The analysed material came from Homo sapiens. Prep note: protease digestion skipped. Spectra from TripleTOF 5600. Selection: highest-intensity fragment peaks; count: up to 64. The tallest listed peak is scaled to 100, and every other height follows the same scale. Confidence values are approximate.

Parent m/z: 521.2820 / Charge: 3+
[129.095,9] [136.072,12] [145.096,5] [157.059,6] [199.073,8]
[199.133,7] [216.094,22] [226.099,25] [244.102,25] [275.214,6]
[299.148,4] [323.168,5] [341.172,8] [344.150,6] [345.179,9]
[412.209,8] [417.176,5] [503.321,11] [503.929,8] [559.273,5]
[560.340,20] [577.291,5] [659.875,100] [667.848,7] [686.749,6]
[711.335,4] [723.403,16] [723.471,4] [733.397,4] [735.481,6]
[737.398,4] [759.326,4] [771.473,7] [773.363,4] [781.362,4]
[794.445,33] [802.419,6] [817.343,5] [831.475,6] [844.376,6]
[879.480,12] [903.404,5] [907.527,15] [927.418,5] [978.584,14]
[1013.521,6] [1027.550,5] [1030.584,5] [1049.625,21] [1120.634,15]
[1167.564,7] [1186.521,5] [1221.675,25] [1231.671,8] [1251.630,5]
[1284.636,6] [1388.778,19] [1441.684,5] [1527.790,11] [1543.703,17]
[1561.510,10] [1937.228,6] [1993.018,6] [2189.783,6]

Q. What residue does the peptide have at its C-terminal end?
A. Residue: lysine (K).

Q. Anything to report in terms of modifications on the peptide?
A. None.

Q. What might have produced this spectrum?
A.
- NEPTAAAIAYGLDKK (confident, 99%)

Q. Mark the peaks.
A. 216.094 a2 | 244.102 b2 | 275.214 y2 | 503.321 y4 | 560.340 y5 | 659.875 y13++ | 723.403 y6 | 794.445 y7 | 907.527 y8 | 978.584 y9 | 1049.625 y10 | 1120.634 y11 | 1221.675 y12